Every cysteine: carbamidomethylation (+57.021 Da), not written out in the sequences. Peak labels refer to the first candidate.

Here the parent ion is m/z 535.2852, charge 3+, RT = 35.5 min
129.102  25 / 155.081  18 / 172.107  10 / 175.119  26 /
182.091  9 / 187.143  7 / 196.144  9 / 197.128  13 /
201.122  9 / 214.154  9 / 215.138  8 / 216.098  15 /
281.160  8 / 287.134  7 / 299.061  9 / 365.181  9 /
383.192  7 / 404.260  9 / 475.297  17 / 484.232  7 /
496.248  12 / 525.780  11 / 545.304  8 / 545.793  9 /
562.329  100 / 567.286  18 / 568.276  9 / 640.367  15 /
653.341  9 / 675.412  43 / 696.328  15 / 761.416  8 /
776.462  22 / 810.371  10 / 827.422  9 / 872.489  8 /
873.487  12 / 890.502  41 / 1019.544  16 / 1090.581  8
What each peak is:
* 175.12 = y1
* 404.26 = y3
* 475.30 = y4
* 562.33 = y5
* 675.41 = y6
* 776.46 = y7
* 890.50 = y8
* 1019.54 = y9
* 1090.58 = y10
* 545.79 = y10^2+
* 653.34 = y12^2+
* 545.30 = y5-17
* 872.49 = y8-18
* 182.09 = b2-18
* 281.16 = b3-18
* 383.19 = b4-17
* 496.25 = b5-18
* 567.29 = b6-18
* 568.28 = b6-17
* 696.33 = b7-18
* 810.37 = b8-18
* 172.11 = a2
* 187.14 = TL-28 internal
* 197.13 = TL-18 internal
* 201.12 = VT internal
* 215.14 = TL internal
* 216.10 = TN internal
* 287.13 = TNA internal
Suggested sequence: QAVTNAENTLSATKR - 99%
Mods: none
Elemental formula: C65H114N22O25
Calculated monoisotopic mass: 1602.8325 Da
Explained intensity: 77%
Backbone bonds with an ion: 10 of 14
Measured neutral mass: 1602.834 Da
Order not fixed by the main ion series: Q1-V3, T4-N5, T13-K14

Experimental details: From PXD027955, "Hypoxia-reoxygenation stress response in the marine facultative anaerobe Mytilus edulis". The sample was prepared from Mytilus edulis. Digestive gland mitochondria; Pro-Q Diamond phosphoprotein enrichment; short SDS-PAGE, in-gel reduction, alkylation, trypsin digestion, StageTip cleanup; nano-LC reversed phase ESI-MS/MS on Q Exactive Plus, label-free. The proteins had been digested by trypsin.